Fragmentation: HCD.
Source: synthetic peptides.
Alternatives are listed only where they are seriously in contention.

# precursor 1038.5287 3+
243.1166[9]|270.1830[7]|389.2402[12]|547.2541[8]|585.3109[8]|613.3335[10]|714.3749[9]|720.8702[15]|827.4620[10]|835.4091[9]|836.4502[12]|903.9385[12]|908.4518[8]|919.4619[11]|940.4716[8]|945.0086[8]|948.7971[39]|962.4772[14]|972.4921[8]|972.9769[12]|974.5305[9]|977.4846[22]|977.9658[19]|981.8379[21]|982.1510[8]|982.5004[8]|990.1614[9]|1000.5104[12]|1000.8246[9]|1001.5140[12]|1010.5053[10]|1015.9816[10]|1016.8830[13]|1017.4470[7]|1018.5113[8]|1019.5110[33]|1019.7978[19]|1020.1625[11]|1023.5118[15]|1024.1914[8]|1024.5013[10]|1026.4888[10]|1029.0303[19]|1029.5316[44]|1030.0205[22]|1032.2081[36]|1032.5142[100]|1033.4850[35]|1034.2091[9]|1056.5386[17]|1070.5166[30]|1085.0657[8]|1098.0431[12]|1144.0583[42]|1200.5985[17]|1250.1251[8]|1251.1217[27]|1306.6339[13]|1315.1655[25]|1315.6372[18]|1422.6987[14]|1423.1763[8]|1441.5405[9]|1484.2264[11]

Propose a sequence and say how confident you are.
1. LGVSQQTIFSVFHNDAAELHNVTTDLEK	90%

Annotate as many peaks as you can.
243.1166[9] [unassigned]|270.1830[7] [b3]|389.2402[12] [y3]|547.2541[8] [unassigned]|585.3109[8] [y10²⁺]|613.3335[10] [b6]|714.3749[9] [b7]|720.8702[15] [y13²⁺]|827.4620[10] [b8]|835.4091[9] [y15²⁺]|836.4502[12] [unassigned]|903.9385[12] [y16²⁺]|908.4518[8] [b17²⁺]|919.4619[11] [y8]|940.4716[8] [unassigned]|945.0086[8] [unassigned]|948.7971[39] [y25³⁺]|962.4772[14] [unassigned]|972.4921[8] [unassigned]|972.9769[12] [b18²⁺]|974.5305[9] [b9]|977.4846[22] [y17²⁺]|977.9658[19] [unassigned]|981.8379[21] [unassigned]|982.1510[8] [unassigned]|982.5004[8] [unassigned]|990.1614[9] [unassigned]|1000.5104[12] [unassigned]|1000.8246[9] [y27³⁺]|1001.5140[12] [unassigned]|1010.5053[10] [unassigned]|1015.9816[10] [unassigned]|1016.8830[13] [unassigned]|1017.4470[7] [unassigned]|1018.5113[8] [unassigned]|1019.5110[33] [unassigned]|1019.7978[19] [unassigned]|1020.1625[11] [unassigned]|1023.5118[15] [unassigned]|1024.1914[8] [unassigned]|1024.5013[10] [unassigned]|1026.4888[10] [unassigned]|1029.0303[19] [unassigned]|1029.5316[44] [b19²⁺]|1030.0205[22] [unassigned]|1032.2081[36] [unassigned]|1032.5142[100] [precursor-H2O³⁺]|1033.4850[35] [unassigned]|1034.2091[9] [unassigned]|1056.5386[17] [y9]|1070.5166[30] [y19²⁺]|1085.0657[8] [unassigned]|1098.0431[12] [b20²⁺]|1144.0583[42] [y20²⁺]|1200.5985[17] [y21²⁺]|1250.1251[8] [unassigned]|1251.1217[27] [y22²⁺]|1306.6339[13] [y23-NH3²⁺]|1315.1655[25] [y23²⁺]|1315.6372[18] [unassigned]|1422.6987[14] [y25²⁺]|1423.1763[8] [unassigned]|1441.5405[9] [unassigned]|1484.2264[11] [b27²⁺]